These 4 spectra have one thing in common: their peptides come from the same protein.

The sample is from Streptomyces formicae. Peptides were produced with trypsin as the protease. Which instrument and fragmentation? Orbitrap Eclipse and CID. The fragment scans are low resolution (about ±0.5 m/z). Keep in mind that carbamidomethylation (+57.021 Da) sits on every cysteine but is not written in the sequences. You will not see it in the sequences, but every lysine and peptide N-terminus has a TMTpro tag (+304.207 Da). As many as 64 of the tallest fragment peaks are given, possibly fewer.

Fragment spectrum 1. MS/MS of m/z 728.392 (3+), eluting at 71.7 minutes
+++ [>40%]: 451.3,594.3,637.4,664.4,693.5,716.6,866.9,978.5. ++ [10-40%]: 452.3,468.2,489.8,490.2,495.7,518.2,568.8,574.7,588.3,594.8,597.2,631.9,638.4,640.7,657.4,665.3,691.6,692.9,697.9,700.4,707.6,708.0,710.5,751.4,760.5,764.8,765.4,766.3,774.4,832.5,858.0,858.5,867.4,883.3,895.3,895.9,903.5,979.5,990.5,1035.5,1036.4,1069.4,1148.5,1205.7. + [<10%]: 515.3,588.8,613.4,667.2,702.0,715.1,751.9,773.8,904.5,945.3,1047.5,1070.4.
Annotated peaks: {"y1": 451.3, "y2": 637.4, "y5": 978.5, "y5++": 489.8, "y6": 1035.5, "y6++": 518.2, "y7++": 568.8, "y8++": 597.2, "y12++": 760.5, "y14++": 858.5, "b1": 468.2, "b3": 664.4, "b5": 832.5, "b6": 903.5, "b7": 990.5, "b7++": 495.7, "b8": 1047.5, "b9": 1148.5, "b9++": 574.7, "b10": 1205.7, "b13++": 774.4, "b14++": 866.9, "b8-H2O++": 515.3, "b10-H2O++": 594.3, "b12-H2O++": 700.4, "b13-H2O++": 764.8, "b14-H2O++": 858.0, "y1 isotope": 452.3, "y2 isotope": 638.4, "b3 isotope": 665.3, "b6 isotope": 904.5, "y5 isotope": 979.5, "y6 isotope": 1036.4}
Top hit: YPVPAASGTGPDEWK, very strong, 99%

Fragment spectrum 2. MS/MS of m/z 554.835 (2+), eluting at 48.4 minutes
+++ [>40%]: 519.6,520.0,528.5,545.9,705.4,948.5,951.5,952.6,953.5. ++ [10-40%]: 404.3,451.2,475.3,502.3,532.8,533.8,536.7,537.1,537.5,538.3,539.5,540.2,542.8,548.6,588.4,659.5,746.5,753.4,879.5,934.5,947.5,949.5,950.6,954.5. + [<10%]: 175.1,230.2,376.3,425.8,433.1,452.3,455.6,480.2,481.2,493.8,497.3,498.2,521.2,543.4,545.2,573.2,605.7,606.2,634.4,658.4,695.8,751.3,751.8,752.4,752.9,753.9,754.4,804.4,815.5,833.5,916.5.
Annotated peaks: {"y1": 175.1, "y6": 634.4, "y7": 705.4, "b1": 404.3, "b2": 475.3, "b3": 588.4, "b4": 659.5, "b5": 746.5, "b6": 833.5, "b7": 934.5, "b6-H2O": 815.5, "b7-H2O": 916.5, "a1": 376.3, "precursor-H2O++": 545.9}
Top hit: VALASSTR, very strong, 99%

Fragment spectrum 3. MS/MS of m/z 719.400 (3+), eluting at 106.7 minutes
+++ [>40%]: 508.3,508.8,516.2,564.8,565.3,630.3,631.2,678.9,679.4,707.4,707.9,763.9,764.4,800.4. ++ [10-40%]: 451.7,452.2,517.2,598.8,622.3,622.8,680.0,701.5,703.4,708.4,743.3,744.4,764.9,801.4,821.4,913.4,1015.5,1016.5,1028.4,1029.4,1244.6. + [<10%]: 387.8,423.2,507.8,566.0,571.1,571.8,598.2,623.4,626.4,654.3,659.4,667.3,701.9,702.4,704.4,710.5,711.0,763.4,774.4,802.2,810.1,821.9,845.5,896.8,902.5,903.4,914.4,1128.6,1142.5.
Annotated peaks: {"y4": 516.2, "y5": 630.3, "y6": 743.3, "y7": 800.4, "y8": 913.4, "y9": 1028.4, "y10++": 571.8, "b4": 703.4, "b5": 774.4, "b6": 845.5, "b6++": 423.2, "b7": 902.5, "b7++": 451.7, "b8": 1015.5, "b8++": 508.3, "b9": 1128.6, "b9++": 564.8, "b10++": 622.3, "b11++": 679.4, "b12++": 707.9, "b13++": 764.4, "b14++": 821.4, "y4 isotope": 517.2, "y5 isotope": 631.2, "b4 isotope": 704.4, "y6 isotope": 744.4, "y7 isotope": 801.4, "y9 isotope": 1029.4}
Top hit: VDAIAAGLIDLGLNPEDR, very strong, 99%

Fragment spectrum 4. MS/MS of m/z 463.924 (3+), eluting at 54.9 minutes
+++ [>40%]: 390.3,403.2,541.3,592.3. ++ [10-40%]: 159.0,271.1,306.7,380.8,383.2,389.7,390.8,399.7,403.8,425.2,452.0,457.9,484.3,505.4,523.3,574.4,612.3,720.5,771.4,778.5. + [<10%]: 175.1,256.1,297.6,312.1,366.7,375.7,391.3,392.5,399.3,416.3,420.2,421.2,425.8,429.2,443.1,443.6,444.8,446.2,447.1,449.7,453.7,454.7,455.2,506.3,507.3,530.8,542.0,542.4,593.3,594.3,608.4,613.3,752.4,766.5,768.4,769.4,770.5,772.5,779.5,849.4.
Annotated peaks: {"y1": 175.1, "y2": 312.1, "y3": 383.2, "y4": 484.3, "y5": 541.3, "y5++": 271.1, "y6": 612.3, "y6++": 306.7, "y7++": 399.7, "b2": 505.4, "b3": 592.3, "b4": 778.5, "b5": 849.4, "b5++": 425.2, "b9++": 608.4, "y5-H2O": 523.3, "y6-H2O": 594.3, "y6-H2O++": 297.6, "b3-H2O": 574.4, "b5-H2O++": 416.3, "b8-H2O++": 530.8, "precursor-H2O+++": 457.9, "immonium W": 159.0, "b2 isotope": 506.3, "b3 isotope": 593.3, "y6 isotope": 613.3, "b4 isotope": 779.5}
Top hit: SLSWAGTAHR, very strong, 99%

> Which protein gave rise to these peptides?
Long-chain-fatty-acid--CoA ligase (KY5_2677c, A0A291Q882).

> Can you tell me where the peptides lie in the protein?
YPVPAASGTGPDEWK (34-48), SLSWAGTAHR (49-58), VDAIAAGLIDLGLNPEDR (59-76), VALASSTR (77-84).

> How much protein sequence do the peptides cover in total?
51 out of 629 residues (8%).